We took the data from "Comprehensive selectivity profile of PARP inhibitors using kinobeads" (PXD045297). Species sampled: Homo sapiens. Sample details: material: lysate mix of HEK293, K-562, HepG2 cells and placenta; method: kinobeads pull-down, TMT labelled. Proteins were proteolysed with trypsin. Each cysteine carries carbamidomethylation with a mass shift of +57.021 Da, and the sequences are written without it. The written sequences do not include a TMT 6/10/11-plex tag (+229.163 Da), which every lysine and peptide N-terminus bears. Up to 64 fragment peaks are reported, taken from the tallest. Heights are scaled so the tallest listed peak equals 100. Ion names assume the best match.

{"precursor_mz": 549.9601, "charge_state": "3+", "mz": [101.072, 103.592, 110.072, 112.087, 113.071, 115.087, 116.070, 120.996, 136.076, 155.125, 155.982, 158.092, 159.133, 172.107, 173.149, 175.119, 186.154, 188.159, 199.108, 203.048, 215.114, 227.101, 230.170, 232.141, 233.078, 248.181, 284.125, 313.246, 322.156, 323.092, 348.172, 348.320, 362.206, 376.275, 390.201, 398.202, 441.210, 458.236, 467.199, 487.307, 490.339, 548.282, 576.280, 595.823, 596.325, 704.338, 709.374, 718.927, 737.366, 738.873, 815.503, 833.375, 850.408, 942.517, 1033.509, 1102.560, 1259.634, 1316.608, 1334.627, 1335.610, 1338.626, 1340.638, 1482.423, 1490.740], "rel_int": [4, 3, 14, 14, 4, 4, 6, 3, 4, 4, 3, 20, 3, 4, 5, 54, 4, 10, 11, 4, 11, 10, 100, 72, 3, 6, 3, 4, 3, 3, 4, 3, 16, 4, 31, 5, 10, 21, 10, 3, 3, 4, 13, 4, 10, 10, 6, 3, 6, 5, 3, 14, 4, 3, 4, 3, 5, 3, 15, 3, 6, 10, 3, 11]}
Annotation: 175.119 y1, 232.141 y2, 458.236 y4, 390.201 b1, 576.280 b2, 704.338 b3, 833.375 b4, 595.823 b5^2, 158.092 y1-17, 215.114 y2-17, 441.210 y4-17, 362.206 a1, 548.282 a2, 199.108 PE-28 internal, 227.101 PE internal, 284.125 PEG internal, 487.307 EK internal, 101.072 imm Q, 112.087 imm R-17, 230.170 cleaved tag
Candidate: CWQEKPEGR
Match confidence: 0.99
Mods: only the fixed ones
Chemical formula: C66[13C]8H116N18[15N]2O20S
Precursor mass error: -1.2 ppm
Matched intensity: 65%
Bonds covered: 7 of 8
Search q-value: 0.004
Protein: Tyrosine-protein kinase Tec (TEC, P42680)
Stretches of unproven order: P6-E7